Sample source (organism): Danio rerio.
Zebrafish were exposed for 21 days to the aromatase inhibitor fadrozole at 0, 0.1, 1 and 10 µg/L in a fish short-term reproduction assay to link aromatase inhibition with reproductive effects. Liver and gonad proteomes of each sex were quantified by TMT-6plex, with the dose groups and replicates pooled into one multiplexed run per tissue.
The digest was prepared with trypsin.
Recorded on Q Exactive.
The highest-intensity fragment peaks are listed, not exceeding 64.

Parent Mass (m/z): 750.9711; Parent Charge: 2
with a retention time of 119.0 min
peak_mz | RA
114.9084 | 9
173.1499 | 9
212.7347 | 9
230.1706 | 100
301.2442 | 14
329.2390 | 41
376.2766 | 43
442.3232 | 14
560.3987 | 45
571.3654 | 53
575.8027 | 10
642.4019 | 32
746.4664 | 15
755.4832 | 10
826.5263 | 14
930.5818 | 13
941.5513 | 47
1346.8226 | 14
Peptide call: [+229.1629]-VLEALADALK[+229.1629] (99%)
Modified residues: a TMT 6/10/11-plex tag on the N-terminus and a TMT 6/10/11-plex tag on K10
Chemical formula: C63[13C]8H123N13[15N]2O19
Theoretical neutral mass: 1499.9329 Da
Precursor mass error: -3.5 ppm
Matched intensity: 90%
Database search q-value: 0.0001
Organism: Danio rerio
Order not shown by the fragments: A8-L9
Labelled peaks: {"230.1706": "cleaved tag", "571.3654": "b3+", "941.5513": "b7+", "560.3987": "y3+", "376.2766": "y1+", "329.2390": "b1+", "642.4019": "b4+", "746.4664": "y5+", "442.3232": "b2+", "826.5263": "b6+", "301.2442": "a1+", "930.5818": "y7+", "755.4832": "b5+"}